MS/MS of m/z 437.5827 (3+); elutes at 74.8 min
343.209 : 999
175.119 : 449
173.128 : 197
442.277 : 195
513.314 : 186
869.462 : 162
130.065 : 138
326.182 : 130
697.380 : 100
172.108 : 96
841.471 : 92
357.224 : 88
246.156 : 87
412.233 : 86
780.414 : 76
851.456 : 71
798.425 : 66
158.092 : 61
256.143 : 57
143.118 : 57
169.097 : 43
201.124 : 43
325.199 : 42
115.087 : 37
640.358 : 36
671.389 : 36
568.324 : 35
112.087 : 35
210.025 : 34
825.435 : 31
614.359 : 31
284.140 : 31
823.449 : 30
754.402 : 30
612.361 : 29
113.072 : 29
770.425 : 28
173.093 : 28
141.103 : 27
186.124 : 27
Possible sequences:
1. SLRPWGTAVPAR - 99%
Mods: none; Molecular formula: C59H95N19O15; Monoisotopic mass: 1309.7255 Da; Precursor mass error: +0.6 ppm; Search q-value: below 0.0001; Precursor neutral mass: 1309.726 Da
Fragment assignments: 112.087 (Imm-R-17) | 141.103 (int. PA-28) | 158.092 (y1-17) | 169.097 (int. PA) | 172.108 (y3^2) | 173.093 (int. TA) | 173.128 (a2) | 175.119 (y1) | 201.124 (b2) | 246.156 (y2) | 256.143 (int. PW-28) | 284.140 (int. PW) | 325.199 (y3-18) | 326.182 (y3-17) | 343.209 (y3) | 357.224 (b3) | 442.277 (y4) | 513.314 (y5) | 612.361 (a5) | 614.359 (y6) | 640.358 (b5) | 671.389 (y7) | 697.380 (b6) | 770.425 (a7) | 780.414 (b7-18) | 798.425 (b7) | 841.471 (a8) | 851.456 (b8-18) | 869.462 (b8)

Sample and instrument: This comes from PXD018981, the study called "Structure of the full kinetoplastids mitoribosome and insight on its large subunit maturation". Species in the dataset: Leishmania tarentolae and Trypanosoma cruzi cruzi. Proteins were proteolysed with trypsin. The measurements were made on Q Exactive.